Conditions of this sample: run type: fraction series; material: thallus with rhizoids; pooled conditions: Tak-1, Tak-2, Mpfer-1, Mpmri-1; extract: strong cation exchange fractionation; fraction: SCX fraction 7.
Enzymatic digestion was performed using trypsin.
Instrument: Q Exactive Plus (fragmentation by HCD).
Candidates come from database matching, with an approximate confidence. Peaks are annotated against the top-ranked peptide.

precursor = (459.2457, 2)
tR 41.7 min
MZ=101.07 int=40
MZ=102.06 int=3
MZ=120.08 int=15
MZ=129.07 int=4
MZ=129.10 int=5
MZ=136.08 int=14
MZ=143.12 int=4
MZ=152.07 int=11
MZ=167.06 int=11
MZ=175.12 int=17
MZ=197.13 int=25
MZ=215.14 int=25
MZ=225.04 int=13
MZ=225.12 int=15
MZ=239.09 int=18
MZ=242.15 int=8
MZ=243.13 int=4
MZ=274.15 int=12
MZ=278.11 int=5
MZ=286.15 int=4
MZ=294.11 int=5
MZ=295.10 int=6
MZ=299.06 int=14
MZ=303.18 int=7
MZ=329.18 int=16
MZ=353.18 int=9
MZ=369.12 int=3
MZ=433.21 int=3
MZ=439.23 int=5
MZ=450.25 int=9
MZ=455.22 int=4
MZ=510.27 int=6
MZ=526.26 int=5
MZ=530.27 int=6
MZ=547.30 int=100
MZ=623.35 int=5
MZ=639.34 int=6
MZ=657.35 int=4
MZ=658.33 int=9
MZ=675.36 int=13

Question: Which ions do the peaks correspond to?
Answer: Imm-Q 101.07; a1 102.06; Imm-F 120.08; y1 175.12; a2 215.14; b2-H2O 225.12; LQ internal 242.15; b2 243.13; y4++ 274.15; y2-NH3 286.15; y2 303.18; b3-H2O 353.18; y3-NH3 433.21; y3 450.25; y4-NH3 530.27; y4 547.30; y5-NH3 658.33; y5 675.36

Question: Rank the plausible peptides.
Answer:
#1 ELQPFQR | 0.99

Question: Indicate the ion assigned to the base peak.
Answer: Assignment for m/z 547.30: y4, i.e. the last 4 residues (PFQR), charge 1+.

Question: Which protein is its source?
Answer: Uncharacterized protein (AXG93_3960s1200, A0A176VH24), residues 32 to 38 (shared; other genes: 1).

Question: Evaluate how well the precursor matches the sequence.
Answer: With a calculated m/z of 459.2456, the error comes to +0.2 ppm.

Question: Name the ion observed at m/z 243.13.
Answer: The ion observed at m/z 243.13 is b2. It represents the first 2 residues (EL), charge 1+.